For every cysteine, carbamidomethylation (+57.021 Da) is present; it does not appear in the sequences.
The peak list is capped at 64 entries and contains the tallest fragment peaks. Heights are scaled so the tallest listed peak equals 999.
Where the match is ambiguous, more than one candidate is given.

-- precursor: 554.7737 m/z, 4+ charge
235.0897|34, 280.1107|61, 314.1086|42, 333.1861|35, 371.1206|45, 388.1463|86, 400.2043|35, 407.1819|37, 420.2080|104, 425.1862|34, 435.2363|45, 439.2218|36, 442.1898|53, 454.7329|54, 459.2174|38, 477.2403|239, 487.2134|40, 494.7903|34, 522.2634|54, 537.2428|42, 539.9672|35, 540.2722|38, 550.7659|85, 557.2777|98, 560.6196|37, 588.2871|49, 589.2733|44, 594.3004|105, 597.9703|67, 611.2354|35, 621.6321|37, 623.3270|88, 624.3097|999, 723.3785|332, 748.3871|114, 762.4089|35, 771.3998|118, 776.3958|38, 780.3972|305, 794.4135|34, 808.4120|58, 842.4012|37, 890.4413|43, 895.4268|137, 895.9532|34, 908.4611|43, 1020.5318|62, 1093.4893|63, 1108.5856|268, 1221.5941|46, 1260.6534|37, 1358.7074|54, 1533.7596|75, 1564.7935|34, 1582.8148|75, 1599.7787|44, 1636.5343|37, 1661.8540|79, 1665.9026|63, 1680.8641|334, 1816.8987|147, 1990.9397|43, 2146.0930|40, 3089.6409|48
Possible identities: {"CFTQPSHLSIHHTIHSGEK": "99%"}
Molecular formula: C96H146N30O29S
Precursor mass error: +2.9 ppm
Share of listed intensity explained: 18%
Bond coverage: 9 of 18
Residues the ladder does not order: C1-Q4, S9-H11, T13-I14, S16-K19
Fragment ions:
771.3998,y7
748.3871,y13 2+
420.2080,y4
557.2777,y5
623.3270,y11 2+
1661.8540,y15-H2O
1582.8148,y14
280.1107,a2
1358.7074,y12
454.7329,y8 2+
908.4611,y8
890.4413,y8-H2O
560.6196,y15 3+
895.9532,y16-NH3 2+
1564.7935,y14-H2O

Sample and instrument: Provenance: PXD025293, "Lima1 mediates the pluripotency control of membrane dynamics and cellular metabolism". The sample comes from Mus musculus. Protein cleavage by trypsin. The spectra were recorded on timsTOF Pro. Processing: isotope clusters collapsed and converted to charge 1; other peaks left as measured.